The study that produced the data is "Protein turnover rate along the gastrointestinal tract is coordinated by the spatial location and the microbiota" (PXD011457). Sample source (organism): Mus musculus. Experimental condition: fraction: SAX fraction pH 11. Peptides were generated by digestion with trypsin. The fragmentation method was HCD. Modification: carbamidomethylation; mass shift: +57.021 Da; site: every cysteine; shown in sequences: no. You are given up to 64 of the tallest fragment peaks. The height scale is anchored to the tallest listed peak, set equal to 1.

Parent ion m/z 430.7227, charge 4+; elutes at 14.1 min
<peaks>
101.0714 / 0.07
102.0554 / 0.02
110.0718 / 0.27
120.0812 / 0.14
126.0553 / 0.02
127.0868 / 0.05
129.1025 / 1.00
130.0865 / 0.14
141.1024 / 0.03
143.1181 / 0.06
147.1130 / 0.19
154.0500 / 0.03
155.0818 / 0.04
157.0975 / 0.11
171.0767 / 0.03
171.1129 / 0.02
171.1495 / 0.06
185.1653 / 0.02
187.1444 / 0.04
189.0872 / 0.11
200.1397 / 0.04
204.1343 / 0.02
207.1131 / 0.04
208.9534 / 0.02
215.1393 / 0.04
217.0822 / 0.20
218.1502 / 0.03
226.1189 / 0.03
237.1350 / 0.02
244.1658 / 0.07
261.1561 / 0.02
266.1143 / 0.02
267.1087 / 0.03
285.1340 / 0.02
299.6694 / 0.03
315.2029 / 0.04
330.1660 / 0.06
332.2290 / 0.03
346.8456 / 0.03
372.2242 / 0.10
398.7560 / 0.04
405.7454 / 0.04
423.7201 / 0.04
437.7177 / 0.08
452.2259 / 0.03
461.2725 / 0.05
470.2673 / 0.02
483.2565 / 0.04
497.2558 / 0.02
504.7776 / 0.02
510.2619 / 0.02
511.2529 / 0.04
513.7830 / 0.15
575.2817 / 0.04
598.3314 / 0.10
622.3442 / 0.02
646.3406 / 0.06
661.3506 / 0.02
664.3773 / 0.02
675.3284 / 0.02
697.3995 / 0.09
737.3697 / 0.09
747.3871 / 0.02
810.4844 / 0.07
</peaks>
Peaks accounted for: 147.11 -> y1 +K; 218.15 -> y2 +A; 315.20 -> y3 +P; 372.22 -> y4 +G; 737.37 -> b6; 437.72 -> b7 2+ +H; 511.25 -> b8 2+ +F; 575.28 -> b9 2+ +Q; 129.10 -> y1-H2O; 130.09 -> y1-NH3; 200.14 -> y2-H2O; 483.26 -> y5-NH3; 226.12 -> int GPA; 101.07 -> imm Q; 110.07 -> imm H; 120.08 -> imm F
Likeliest peptide: DQRVTHHFQAQGPAK, 0.99
Modified residues: none | Error: +0.9 ppm | Intensity explained: 52% | Cleavages seen: 8 of 14 | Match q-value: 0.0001 | Protein's organism: Mus musculus | Residues the ladder does not order: D1-H6, A10-Q11